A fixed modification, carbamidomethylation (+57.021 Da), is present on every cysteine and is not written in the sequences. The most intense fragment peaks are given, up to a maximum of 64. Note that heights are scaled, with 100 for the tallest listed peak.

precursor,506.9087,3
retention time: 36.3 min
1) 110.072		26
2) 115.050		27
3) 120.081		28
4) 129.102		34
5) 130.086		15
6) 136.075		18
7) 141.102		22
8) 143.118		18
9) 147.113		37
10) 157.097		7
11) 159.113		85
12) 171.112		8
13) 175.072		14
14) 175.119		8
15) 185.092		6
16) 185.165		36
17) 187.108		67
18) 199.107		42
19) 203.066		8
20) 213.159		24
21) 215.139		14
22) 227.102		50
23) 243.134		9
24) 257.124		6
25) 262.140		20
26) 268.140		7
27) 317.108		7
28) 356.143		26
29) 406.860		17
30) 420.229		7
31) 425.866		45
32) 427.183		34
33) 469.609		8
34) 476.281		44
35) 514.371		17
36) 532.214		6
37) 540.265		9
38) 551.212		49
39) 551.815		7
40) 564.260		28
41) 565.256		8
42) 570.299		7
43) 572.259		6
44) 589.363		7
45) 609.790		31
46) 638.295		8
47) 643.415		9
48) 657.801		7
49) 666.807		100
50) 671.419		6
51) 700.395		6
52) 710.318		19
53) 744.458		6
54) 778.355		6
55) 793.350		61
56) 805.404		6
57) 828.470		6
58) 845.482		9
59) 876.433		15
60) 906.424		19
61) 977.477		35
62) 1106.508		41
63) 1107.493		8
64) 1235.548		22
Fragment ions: 129.102 = y1-H2O | 130.086 = y1-NH3 | 147.113 = y1 | 157.097 = SP-CO internal | 159.113 = a2 | 185.092 = SP internal | 187.108 = b2 | 199.107 = PE-CO internal | 227.102 = PE internal | 262.140 = y2 | 356.143 = PEE internal | 427.183 = PEEA internal | 532.214 = K[GG]CE internal | 540.265 = PEEAI internal | 551.212 = y4 | 657.801 = y10-H2O^2+ | 666.807 = y10^2+ | 710.318 = y11^2+ | 793.350 = y5 | 906.424 = y6 | 977.477 = y7 | 1106.508 = y8 | 1235.548 = y9
Match: VSPEEAIK[GG]CEDK - 0.99
Mass error: +0.7 ppm
Share of listed intensity explained: 57%
Bond coverage: 10 of 11
Precursor neutral mass: 1517.704 Da

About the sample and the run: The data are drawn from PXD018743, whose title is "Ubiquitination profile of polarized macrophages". Sample origin: Mus musculus. Conditions of this sample: material: macrophages; treatment: vehicle (PBS); extract: K-ε-GG ubiquitin remnant peptide enrichment. The proteins had been digested by trypsin. The peptide ions were fragmented by HCD; the mass spectrometer was Q Exactive.